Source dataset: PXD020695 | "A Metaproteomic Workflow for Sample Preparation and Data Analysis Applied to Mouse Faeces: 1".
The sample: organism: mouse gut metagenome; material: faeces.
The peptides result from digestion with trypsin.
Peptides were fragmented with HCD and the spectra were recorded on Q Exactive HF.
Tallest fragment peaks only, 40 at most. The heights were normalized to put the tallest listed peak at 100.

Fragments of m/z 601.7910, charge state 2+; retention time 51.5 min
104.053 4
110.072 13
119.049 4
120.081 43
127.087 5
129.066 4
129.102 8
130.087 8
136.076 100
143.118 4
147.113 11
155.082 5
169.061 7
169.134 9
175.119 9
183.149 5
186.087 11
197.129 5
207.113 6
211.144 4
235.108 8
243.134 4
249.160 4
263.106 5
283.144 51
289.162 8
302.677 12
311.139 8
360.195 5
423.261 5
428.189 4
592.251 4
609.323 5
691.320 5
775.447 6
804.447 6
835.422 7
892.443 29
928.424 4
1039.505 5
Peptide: YFGPEGELYK
Estimated probability: 99%
Molecular formula: C58H79N11O17
Calculated mass: 1201.5655 Da
Explained intensity: 65%
Bond coverage: 6 of 9
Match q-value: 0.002
Precursor neutral mass: 1201.567 Da
Order taken from the database: P4-E5, G6-E7, L8-Y9
Fragment assignments:
147.113  y(1)
423.261  y(3)
609.323  y(5)
835.422  y(7)
892.443  y(8)
1039.505  y(9)
311.139  b(2)
129.102  y(1)-H2O
130.087  y(1)-NH3
283.144  a(2)
127.087  int GP-CO
155.082  int GP
243.134  int EL
120.081  imm(F)
136.076  imm(Y)